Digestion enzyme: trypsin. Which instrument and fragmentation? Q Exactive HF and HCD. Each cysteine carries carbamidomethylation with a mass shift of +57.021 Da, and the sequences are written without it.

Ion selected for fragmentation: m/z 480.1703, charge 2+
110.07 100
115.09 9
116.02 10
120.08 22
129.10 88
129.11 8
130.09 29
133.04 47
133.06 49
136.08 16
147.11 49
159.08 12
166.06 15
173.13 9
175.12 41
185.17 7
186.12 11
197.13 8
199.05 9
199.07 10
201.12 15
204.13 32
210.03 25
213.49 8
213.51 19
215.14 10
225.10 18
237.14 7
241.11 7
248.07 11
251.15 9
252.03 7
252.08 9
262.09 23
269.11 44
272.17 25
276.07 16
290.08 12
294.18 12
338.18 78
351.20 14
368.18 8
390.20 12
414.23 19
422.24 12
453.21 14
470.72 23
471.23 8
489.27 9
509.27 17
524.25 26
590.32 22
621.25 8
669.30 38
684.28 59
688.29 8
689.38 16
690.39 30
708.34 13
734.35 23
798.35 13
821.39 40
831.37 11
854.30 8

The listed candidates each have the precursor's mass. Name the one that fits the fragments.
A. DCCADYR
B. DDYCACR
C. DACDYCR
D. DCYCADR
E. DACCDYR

Choice A, DCCADYR. For the b and y ions, the match counts are 6 for A, 1 for B, 1 for C, 3 for D and 3 for E.

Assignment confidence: secure
Matched peaks:
y1: 175.12
y2: 338.18
y3: 453.21
y4: 524.25
y5: 684.28
b2: 276.07
a2: 248.07
immonium R: 129.11
immonium C(cam): 133.04
immonium Y: 136.08
Likely interfering peptide: CECSAGFK (2+), giving y1 147.11, b2 290.08, y2 294.18, y3 351.20, y4 422.24, y5 509.27, y6 669.30, y7 798.35